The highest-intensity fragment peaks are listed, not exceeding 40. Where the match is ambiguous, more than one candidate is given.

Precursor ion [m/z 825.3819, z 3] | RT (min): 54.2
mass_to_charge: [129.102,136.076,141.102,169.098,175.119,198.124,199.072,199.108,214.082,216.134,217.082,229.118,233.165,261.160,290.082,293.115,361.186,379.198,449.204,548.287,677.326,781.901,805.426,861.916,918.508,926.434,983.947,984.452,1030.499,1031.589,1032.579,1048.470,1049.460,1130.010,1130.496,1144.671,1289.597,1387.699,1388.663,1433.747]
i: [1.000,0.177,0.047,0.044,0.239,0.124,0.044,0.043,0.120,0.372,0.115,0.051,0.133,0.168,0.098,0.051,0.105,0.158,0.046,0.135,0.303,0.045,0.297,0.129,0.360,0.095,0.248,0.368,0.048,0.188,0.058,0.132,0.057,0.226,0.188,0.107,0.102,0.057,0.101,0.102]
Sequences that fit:
1. SKYEN[Deamidated]EC[Carbamidomethyl]EC[Carbamidomethyl]Q[Deamidated]LLLKEMLER [0.99]
Modifications: deamidation on N5, carbamidomethylation on C7, carbamidomethylation on C9 and deamidation on Q10; Precursor mass error: +2.6 ppm; Explained intensity: 63%; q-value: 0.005; Species: Homo sapiens; Neutral mass: 2473.124 Da; Residues the ladder does not order: S1-K2, C9-Q10, M16-E18
Peak identities: 136.076 (Y immonium), 175.119 (y1), 198.124 (b2-H2O), 199.108 (b2-NH3), 216.134 (b2), 290.082 (int EC[Carbamidomethyl]), 293.115 (int YE), 361.186 (b3-H2O), 379.198 (b3), 548.287 (y4), 677.326 (y5), 781.901 (y12 2+), 805.426 (y6), 861.916 (y13 2+), 918.508 (y7), 926.434 (y14 2+), 983.947 (y15 2+), 984.452 (y15 2+ iso1), 1031.589 (y8), 1048.470 (y16 2+), 1130.010 (y17 2+), 1144.671 (y9), 1433.747 (y11)

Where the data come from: The sample material stems from Homo sapiens. Conditions of this sample: material: lens fiber cells; extract: urea-insoluble fraction; lens region: cortex. The digesting enzyme was trypsin. MS/MS on Q Exactive, fragmentation by HCD.